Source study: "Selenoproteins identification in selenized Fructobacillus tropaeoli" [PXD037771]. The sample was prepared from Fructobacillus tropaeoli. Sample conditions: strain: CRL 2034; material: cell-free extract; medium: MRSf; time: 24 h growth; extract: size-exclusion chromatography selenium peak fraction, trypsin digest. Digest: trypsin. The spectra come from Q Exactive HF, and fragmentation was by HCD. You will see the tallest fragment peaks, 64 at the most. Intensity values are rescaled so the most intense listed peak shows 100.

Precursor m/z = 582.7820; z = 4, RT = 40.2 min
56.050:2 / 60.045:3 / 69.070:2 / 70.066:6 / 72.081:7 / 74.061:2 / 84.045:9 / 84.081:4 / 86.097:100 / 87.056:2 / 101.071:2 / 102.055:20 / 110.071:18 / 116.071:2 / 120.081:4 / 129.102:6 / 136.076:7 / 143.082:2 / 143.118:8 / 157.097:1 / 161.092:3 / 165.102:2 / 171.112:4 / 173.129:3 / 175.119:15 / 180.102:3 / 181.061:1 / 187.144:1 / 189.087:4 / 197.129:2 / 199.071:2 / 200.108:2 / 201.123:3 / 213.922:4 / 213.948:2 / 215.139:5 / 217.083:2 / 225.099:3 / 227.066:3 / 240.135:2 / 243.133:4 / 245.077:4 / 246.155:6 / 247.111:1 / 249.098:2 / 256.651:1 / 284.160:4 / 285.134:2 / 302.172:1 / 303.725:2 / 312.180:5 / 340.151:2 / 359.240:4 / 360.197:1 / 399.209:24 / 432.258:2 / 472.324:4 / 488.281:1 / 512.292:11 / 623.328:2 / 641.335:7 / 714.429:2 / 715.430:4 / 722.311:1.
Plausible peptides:
1) EDLEKEENSHYSILEISHR - probable, 90%
Modifications: none
Formula: C99H154N28O37
Mass error: -1.7 ppm
Intensity explained: 70%
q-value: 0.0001
Protein match: Phosphoserine aminotransferase (serC, A0ABM9MP17)
Organism: Fructobacillus tropaeoli
Order taken from the database: E1-D2, L3-L14
Annotation:
175.119 y1 +R
312.180 y2 +H
399.209 y3 +S
200.108 y3(2+)
512.292 y4 +I
256.651 y4(2+)
641.335 y5 +E
245.077 b2 +ED
623.328 y5-H2O
227.066 b2-H2O
340.151 b3-H2O
722.311 b12-H2O(2+)
102.055 a1
217.083 a2
173.129 internal-SI-CO
201.123 internal-SI
215.139 internal-LE-CO
225.099 internal-SH
243.133 internal-LE
60.045 imm(S)
84.045 imm(E-H2O)
84.081 imm(K-NH3)
86.097 imm(L/I)
87.056 imm(N)
110.071 imm(H)
136.076 imm(Y)